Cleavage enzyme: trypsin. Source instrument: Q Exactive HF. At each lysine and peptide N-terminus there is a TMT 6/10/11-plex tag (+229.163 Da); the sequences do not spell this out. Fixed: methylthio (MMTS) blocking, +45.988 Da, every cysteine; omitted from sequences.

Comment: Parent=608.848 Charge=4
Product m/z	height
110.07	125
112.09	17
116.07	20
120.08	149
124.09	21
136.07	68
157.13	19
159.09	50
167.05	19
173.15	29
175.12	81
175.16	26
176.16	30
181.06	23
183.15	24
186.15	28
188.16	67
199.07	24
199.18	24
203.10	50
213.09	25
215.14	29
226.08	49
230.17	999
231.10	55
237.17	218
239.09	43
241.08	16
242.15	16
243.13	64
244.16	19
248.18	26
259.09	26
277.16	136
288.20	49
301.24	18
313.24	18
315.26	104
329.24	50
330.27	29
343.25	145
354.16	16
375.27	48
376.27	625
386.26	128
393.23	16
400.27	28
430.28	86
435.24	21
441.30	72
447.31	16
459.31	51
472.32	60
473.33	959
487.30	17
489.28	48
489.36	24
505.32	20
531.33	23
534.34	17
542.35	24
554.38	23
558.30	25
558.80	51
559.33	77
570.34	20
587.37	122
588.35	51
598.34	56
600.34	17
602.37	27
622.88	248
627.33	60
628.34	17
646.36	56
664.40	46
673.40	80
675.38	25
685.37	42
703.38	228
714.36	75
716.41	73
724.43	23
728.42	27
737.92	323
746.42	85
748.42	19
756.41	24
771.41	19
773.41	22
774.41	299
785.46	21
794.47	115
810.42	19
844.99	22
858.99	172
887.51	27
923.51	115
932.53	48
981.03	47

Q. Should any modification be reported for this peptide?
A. None.

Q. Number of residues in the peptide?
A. 16 residues.

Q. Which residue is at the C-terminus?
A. Residue: lysine (K).

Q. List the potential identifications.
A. LSESGAIKTELEENPK
Est. probability: 99%

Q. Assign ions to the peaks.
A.
internal TE-CO 203.10
internal TE-H2O 213.09
internal EL-CO 215.14
intact tag 230.17
internal TE 231.10
y2++ 237.17
internal EE-H2O 241.08
internal GAI 242.15
internal EL 243.13
internal EE 259.09
a1 315.26
b1 343.25
y1 376.27
b2 430.28
internal KT-H2O 441.30
internal KT 459.31
y2 473.33
a3 531.33
b3 559.33
y3-NH3 570.34
y3 587.37
internal KTE 588.35
b8++ 622.88
b4-H2O 628.34
b4 646.36
b9-H2O++ 664.40
b9++ 673.40
a5 675.38
b5-H2O 685.37
b5 703.38
y4 716.41
b10++ 737.92
a6 746.42
b6-H2O 756.41
b6 774.41
b11-H2O++ 785.46
b11++ 794.47
b12++ 858.99
b7 887.51
b13++ 923.51

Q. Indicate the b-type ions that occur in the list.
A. b1, b2, b3, b4, b5, b6, b7, b8, b9, b10, b11, b12 and b13.

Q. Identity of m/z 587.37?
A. m/z 587.37: y3, the last 3 residues (NPK), charge 1+.

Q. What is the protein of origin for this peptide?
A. Phosducin-like protein 3 (Pdcl3, Q4KLJ8, Rattus norvegicus), residues 199 to 214.